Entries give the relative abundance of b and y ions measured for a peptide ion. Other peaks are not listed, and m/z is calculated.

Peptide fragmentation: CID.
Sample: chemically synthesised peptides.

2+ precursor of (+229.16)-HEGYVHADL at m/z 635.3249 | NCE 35
358.682;2.0% [b4^2]
367.229;2.0% [b1]
408.216;2.0% [b5^2]
455.225;15.0% [y4]
476.746;70.0% [b6^2]
496.272;6.0% [b2]
512.264;31.0% [b7^2]
553.293;1.0% [b3]
554.293;5.0% [y5]
569.778;100.0% [b8^2]
716.357;12.0% [b4]
717.357;5.0% [y6]
774.378;3.0% [y7]
815.425;44.0% [b5]
952.484;3.0% [b6]

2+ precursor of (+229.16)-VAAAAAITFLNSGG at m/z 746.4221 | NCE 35
329.239;7.1% [b1]
334.136;14.3% [y4]
400.276;7.1% [b2]
447.220;14.3% [y5]
471.313;10.7% [b3]
542.350;17.9% [b4]
594.288;42.9% [y6]
613.387;17.9% [b5]
684.424;42.9% [b6]
695.336;85.7% [y7]
797.508;100.0% [b7]
808.420;14.3% [y8]
879.457;10.7% [y9]
898.556;39.3% [b8]
1045.624;14.3% [b9]
1158.708;46.4% [b10]
1163.605;3.6% [y13]

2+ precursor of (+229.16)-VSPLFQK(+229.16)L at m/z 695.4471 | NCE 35
329.239;46.0% [b1]
416.271;47.0% [b2]
487.815;2.0% [y6^2]
489.360;21.0% [y2]
513.323;1.0% [b3]
531.331;5.0% [y7^2]
617.418;26.0% [y3]
626.407;15.0% [b4]
629.900;49.0% [b7^2]
764.487;27.0% [y4]
773.476;15.0% [b5]
877.571;7.0% [y5]
901.534;14.0% [b6]
974.624;91.0% [y6]
1061.656;100.0% [y7]

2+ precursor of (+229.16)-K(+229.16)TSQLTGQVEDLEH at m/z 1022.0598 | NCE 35
398.203;2.0% [y3]
513.230;3.0% [y4]
587.428;5.0% [b1]
587.863;1.0% [b7^2]
642.273;3.0% [y5]
651.893;13.0% [b8^2]
688.476;2.0% [b2]
701.427;10.0% [b9^2]
741.341;3.0% [y6]
765.948;10.0% [b10^2]
775.508;2.0% [b3]
823.462;75.0% [b11^2]
880.004;33.0% [b12^2]
903.566;8.0% [b4]
926.421;5.0% [y8]
944.525;100.0% [b13^2]
1117.698;7.0% [b6]
1140.553;2.0% [y10]
1174.720;2.0% [b7]
1302.778;8.0% [b8]
1355.644;1.0% [y12]
1401.847;7.0% [b9]
1456.691;2.0% [y13]
1530.889;6.0% [b10]
1645.916;9.0% [b11]
1759.000;4.0% [b12]
1888.043;7.0% [b13]

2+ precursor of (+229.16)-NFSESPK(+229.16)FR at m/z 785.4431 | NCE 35
344.213;10.0% [b1]
432.269;3.0% [y5^2]
491.282;11.0% [b2]
540.306;3.0% [y7^2]
578.314;9.0% [b3]
613.840;5.0% [y8^2]
624.853;6.0% [b7^2]
679.445;9.0% [y3]
698.387;22.0% [b8^2]
707.356;100.0% [b4]
794.388;6.0% [b5]
863.530;39.0% [y5]
891.441;2.0% [b6]
992.573;6.0% [y6]
1079.605;19.0% [y7]
1226.673;9.0% [y8]
1248.699;2.0% [b7]
1395.767;14.0% [b8]

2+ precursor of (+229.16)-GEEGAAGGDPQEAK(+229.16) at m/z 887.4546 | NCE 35
376.276;1.0% [y1]
416.234;5.0% [b2]
447.313;12.0% [y2]
545.277;5.0% [b3]
576.355;4.0% [y3]
602.298;6.0% [b4]
673.335;9.0% [b5]
744.373;12.0% [b6]
801.467;100.0% [y5]
858.415;14.0% [b8]
916.494;3.0% [y6]
973.515;80.0% [y7]
1030.537;9.0% [y8]
1101.574;6.0% [y9]
1172.611;1.0% [y10]
1229.632;2.0% [y11]
1327.596;4.0% [b12]
1358.675;4.0% [y12]
1398.633;1.0% [b13]
1487.718;1.0% [y13]

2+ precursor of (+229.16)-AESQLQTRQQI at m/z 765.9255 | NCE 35
301.207;10.6% [b1]
430.250;25.5% [b2]
517.282;10.6% [b3]
544.320;8.5% [y4]
572.320;29.8% [b8^2]
615.826;2.1% [y10^2]
636.349;19.2% [b9^2]
645.341;57.5% [b4]
700.378;100.0% [b10^2]
758.425;21.3% [b5]
773.426;14.9% [y6]
886.483;61.7% [b6]
987.531;14.9% [b7]
1014.569;10.6% [y8]
1101.601;59.6% [y9]
1143.632;6.4% [b8]
1230.644;25.5% [y10]
1271.691;4.3% [b9]

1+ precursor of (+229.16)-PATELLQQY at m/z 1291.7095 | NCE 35
398.260;3.0% [b2]
499.308;4.0% [b3]
551.282;2.0% [y4]
628.350;22.0% [b4]
741.434;30.0% [b5]
793.409;28.0% [y6]
854.518;41.0% [b6]
965.494;7.0% [y8]
982.577;45.0% [b7]
1110.636;100.0% [b8]

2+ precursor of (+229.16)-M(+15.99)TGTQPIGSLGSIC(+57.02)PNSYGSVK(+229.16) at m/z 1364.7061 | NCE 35
475.344;8.0% [y2]
562.376;8.0% [y3]
619.398;28.0% [y4]
636.322;8.0% [b4]
764.381;40.0% [b5]
782.461;12.0% [y5]
869.493;20.0% [y6]
974.518;24.0% [b7]
983.536;12.0% [y7]
1031.539;8.0% [b8]
1080.589;100.0% [y8]
1118.571;12.0% [b9]
1231.655;16.0% [b10]
1240.619;88.0% [y9]
1288.677;8.0% [b11]
1375.709;8.0% [b12]
1440.735;16.0% [y11]
1488.793;16.0% [b13]
1497.757;52.0% [y12]
1610.841;20.0% [y13]
1648.824;20.0% [b14]
1697.873;12.0% [y14]
1754.894;40.0% [y15]
1946.951;4.0% [b17]
1965.031;44.0% [y17]

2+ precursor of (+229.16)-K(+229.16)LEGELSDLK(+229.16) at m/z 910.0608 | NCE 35
376.276;13.0% [y1]
489.360;72.0% [y2]
508.313;1.0% [b5^2]
587.428;19.0% [b1]
604.387;5.0% [y3]
665.885;15.0% [b8^2]
691.419;7.0% [y4]
700.512;9.0% [b2]
722.427;3.0% [b9^2]
804.503;14.0% [y5]
829.555;23.0% [b3]
886.576;6.0% [b4]
933.545;2.0% [y6]
990.567;26.0% [y7]
1015.619;17.0% [b5]
1119.609;10.0% [y8]
1128.703;8.0% [b6]
1215.735;6.0% [b7]
1232.694;24.0% [y9]
1330.762;100.0% [b8]
1443.846;10.0% [b9]

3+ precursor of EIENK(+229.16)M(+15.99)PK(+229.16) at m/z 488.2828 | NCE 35
237.168;7.0% [y2^2]
243.134;2.0% [b2]
310.686;49.0% [y3^2]
372.177;2.0% [b3]
376.276;20.0% [y1]
422.242;29.0% [b5^2]
473.328;100.0% [y2]
495.760;17.0% [b6^2]
544.286;2.0% [b7^2]
546.336;10.0% [y5^2]
610.857;12.0% [y6^2]
620.364;28.0% [y3]
667.399;1.0% [y7^2]
843.477;4.0% [b5]